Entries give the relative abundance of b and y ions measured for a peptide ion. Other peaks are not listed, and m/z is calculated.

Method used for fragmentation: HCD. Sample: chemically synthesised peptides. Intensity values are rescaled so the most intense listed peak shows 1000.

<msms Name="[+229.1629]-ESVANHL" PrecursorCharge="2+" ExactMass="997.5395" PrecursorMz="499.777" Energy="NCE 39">
<mz_array>269.161 359.213 383.204 434.230 446.245 454.241 545.313 616.350 730.393</mz_array>
<intensity_array>270 180 30 70 320 10 510 790 1000</intensity_array>
<annotation>"y2" "b1" "y3" "b6^2" "b2" "y4" "b3" "b4" "b5"</annotation>
</msms>

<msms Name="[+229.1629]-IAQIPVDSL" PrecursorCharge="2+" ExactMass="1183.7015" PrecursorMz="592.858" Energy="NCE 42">
<mz_array>132.102 219.134 343.254 414.291 530.282 542.350 655.434 752.487 851.555 966.582</mz_array>
<intensity_array>80 100 140 280 20 1000 390 20 10 10</intensity_array>
<annotation>"y1" "y2" "b1" "b2" "y5" "b3" "b4" "b5" "b6" "b7"</annotation>
</msms>

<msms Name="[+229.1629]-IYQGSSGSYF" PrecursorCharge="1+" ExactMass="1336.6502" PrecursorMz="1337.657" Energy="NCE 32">
<mz_array>329.150 343.254 506.318 560.235 634.376 691.398 704.289 778.430 832.347 865.462 922.483 995.411 1009.515 1172.578</mz_array>
<intensity_array>40 950 920 10 1000 530 40 570 40 390 430 70 710 310</intensity_array>
<annotation>"y2" "b1" "b2" "y5" "b3" "b4" "y7" "b5" "y8" "b6" "b7" "y9" "b8" "b9"</annotation>
</msms>

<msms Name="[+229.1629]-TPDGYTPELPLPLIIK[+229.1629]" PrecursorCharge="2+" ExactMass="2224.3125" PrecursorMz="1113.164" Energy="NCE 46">
<mz_array>331.218 376.276 489.360 543.298 600.319 602.444 715.528 763.382 812.581 864.430 1022.718 1090.525 1203.609</mz_array>
<intensity_array>1000 730 400 540 240 170 30 230 190 200 20 140 40</intensity_array>
<annotation>"b1" "y1" "y2" "b3" "b4" "y3" "y4" "b5" "y5" "b6" "y7" "b8" "b9"</annotation>
</msms>

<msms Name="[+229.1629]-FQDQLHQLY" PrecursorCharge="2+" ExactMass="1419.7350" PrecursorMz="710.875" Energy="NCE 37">
<mz_array>182.081 295.165 377.239 499.766 505.297 560.283 563.796 620.324 748.383 861.467 998.526</mz_array>
<intensity_array>90 10 90 140 130 20 120 650 1000 850 70</intensity_array>
<annotation>"y1" "y2" "b1" "b6^2" "b2" "y4" "b7^2" "b3" "b4" "b5" "b6"</annotation>
</msms>

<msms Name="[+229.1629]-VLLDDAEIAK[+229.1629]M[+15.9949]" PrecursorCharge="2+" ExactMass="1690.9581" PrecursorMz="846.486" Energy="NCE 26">
<mz_array>329.239 442.323 523.311 555.407 594.348 670.434 707.432 763.963 785.461 856.498 907.512 985.540 1022.539 1098.624 1137.566 1169.661 1250.650 1363.734</mz_array>
<intensity_array>330 250 110 250 150 500 140 1000 610 120 420 190 320 190 200 110 180 230</intensity_array>
<annotation>"b1" "b2" "y2" "b3" "y3" "b4" "y4" "b10^2" "b5" "b6" "y6" "b7" "y7" "b8" "y8" "b9" "y9" "y10"</annotation>
</msms>

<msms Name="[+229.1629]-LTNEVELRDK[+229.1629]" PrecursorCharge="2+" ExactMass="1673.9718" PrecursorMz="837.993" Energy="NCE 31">
<mz_array>343.254 376.276 444.302 491.303 494.803 558.345 559.324 592.845 647.404 650.359 666.870 687.387 760.488 786.456 889.530 915.498 988.599 1117.641 1184.684 1231.684 1299.711 1332.732</mz_array>
<intensity_array>303 1000 151 121 61 61 61 121 30 394 30 212 515 91 91 424 212 61 61 121 636 333</intensity_array>
<annotation>"b1" "y1" "b2" "y2" "y6^2" "b3" "y7^2" "b8^2" "y3" "b9^2" "y9^2" "b4" "y4" "b5" "y5" "b6" "y6" "y7" "b8" "y8" "b9" "y9"</annotation>
</msms>

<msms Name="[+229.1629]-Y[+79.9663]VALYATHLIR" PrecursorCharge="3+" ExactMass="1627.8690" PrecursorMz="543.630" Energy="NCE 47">
<mz_array>175.119 269.677 288.203 320.200 401.287 473.200 538.346 572.268 639.394 643.305 710.431 756.389 873.494 919.453</mz_array>
<intensity_array>350 140 150 20 300 640 180 690 140 1000 170 310 70 40</intensity_array>
<annotation>"y1" "y4^2" "y2" "y5^2" "y3" "b1" "y4" "b2" "y5" "b3" "y6" "b4" "y7" "b5"</annotation>
</msms>

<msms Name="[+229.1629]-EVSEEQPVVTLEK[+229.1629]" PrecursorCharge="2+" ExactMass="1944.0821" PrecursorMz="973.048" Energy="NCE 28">
<mz_array>359.213 376.276 458.281 505.318 545.313 618.402 674.356 719.450 803.398 818.518 917.587 931.457 1014.640 1028.510 1127.578 1142.698 1226.647 1271.741 1327.694 1400.783 1440.778 1487.815 1569.821 1586.884</mz_array>
<intensity_array>320 510 340 240 170 140 250 420 460 230 50 930 1000 40 150 230 220 150 80 80 50 190 110 90</intensity_array>
<annotation>"b1" "y1" "b2" "y2" "b3" "y3" "b4" "y4" "b5" "y5" "y6" "b6" "y7" "b7" "b8" "y8" "b9" "y9" "b10" "y10" "b11" "y11" "b12" "y12"</annotation>
</msms>

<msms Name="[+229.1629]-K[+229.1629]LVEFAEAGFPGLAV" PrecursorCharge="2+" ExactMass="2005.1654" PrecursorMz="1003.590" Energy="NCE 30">
<mz_array>189.123 302.207 456.282 587.428 603.350 638.389 673.908 700.512 702.419 775.953 799.581 824.479 852.990 909.532 928.623 945.050 1075.692 1146.729 1275.771 1346.808 1403.830 1550.898</mz_array>
<intensity_array>20 20 670 40 40 200 250 40 1000 590 50 30 240 70 60 50 40 50 80 70 130 210</intensity_array>
<annotation>"y2" "y3" "y5" "b1" "y6" "b7^2" "b8^2" "b2" "b9^2" "b10^2" "b3" "b11^2" "b12^2" "b13^2" "b4" "b14^2" "b5" "b6" "b7" "b8" "b9" "b10"</annotation>
</msms>

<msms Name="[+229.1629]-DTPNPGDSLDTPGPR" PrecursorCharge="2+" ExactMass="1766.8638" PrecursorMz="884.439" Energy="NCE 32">
<mz_array>175.119 272.172 329.193 345.197 426.246 446.245 527.294 556.273 642.321 657.341 712.344 754.393 755.405 811.415 842.437 926.442 957.464 1013.474 1014.485 1111.538 1126.558 1225.581 1241.585 1322.634 1342.632 1423.681</mz_array>
<intensity_array>20 20 10 390 160 420 1000 20 30 270 10 10 20 20 290 220 20 20 20 120 20 20 250 150 40 60</intensity_array>
<annotation>"y1" "y2" "y3" "b1" "y4" "b2" "y5" "y11^2" "y6" "b4" "y14^2" "b5" "y7" "b6" "y8" "b7" "y9" "b8" "y10" "y11" "b9" "y12" "b10" "y13" "b11" "y14"</annotation>
</msms>